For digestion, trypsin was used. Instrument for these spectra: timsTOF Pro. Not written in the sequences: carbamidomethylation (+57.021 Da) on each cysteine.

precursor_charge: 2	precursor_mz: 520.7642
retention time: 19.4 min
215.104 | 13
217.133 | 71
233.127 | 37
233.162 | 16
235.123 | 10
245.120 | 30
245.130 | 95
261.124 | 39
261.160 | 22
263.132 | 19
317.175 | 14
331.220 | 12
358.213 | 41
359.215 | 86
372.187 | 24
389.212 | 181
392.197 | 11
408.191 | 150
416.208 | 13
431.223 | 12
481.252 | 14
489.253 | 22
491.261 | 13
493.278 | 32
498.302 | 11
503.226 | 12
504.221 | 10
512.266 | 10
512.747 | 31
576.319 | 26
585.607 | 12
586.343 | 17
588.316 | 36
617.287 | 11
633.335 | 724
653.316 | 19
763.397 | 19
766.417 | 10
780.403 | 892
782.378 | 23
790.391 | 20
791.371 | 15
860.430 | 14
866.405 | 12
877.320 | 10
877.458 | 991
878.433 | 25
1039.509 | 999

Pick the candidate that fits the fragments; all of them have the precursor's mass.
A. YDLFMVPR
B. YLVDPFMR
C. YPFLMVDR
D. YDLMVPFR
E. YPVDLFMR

C = YPFLMVDR. b and y ions matched in the spectrum: 2 for A, 2 for B, 8 for C, 2 for D and 4 for E.

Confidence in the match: 0.99
Fragment ions:
877.458 y(7)
780.403 y(6)
633.335 y(5)
389.212 y(3)
408.191 b(3)
245.130 int. LM
358.213 int. PFL
261.124 b(2)
233.127 a(2)
588.316 int. PFLMV
372.187 y(3)-NH3
261.160 int. FL
489.253 int. PFLM
233.162 int. FL-CO
317.175 y(5)(2+)
860.430 y(7)-NH3
503.226 y(4)-NH3
866.405 b(7)
392.197 int. FLM